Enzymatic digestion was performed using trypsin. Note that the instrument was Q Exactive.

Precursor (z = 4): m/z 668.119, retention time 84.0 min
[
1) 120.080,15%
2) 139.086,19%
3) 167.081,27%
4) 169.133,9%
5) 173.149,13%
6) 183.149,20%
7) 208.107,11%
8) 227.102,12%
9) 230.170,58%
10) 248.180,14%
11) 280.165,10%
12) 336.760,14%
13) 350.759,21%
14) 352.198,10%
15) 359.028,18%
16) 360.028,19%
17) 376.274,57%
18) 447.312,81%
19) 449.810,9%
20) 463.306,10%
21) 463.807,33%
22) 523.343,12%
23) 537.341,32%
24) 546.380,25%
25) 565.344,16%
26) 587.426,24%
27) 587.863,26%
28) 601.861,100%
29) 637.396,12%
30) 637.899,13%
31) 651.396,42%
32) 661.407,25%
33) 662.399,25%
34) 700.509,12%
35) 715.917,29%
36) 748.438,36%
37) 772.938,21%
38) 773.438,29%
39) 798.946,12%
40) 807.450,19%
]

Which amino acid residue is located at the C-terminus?
Lysine, written K.

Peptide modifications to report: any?
Yes, this peptide has a TMT 6/10/11-plex tag on the N-terminus, a TMT 6/10/11-plex tag on K1, phosphorylation on S10 and a TMT 6/10/11-plex tag on K17.

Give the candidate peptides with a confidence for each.
(+229.16)-K(+229.16)IPEFEVENS(+79.97)PLSDVAK(+229.16)
Estimated confidence: high, 90%
Close rivals: none close

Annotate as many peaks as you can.
imm F (120.080), internal PE (227.102), intact tag (230.170), b2^2 (350.759), y1 (376.274), y2 (447.312), b4^2 (463.807), b5^2 (537.341), y3 (546.380), b1 (587.426), b6^2 (601.861), b7^2 (651.396), y4 (661.407), b2 (700.509), b8^2 (715.917), y5 (748.438), b9^2 (772.938), b9^2 13C (773.438), b10-H3PO4^2 (807.450)

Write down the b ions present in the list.
b1, b2, b4, b5, b6, b7, b8 and b9.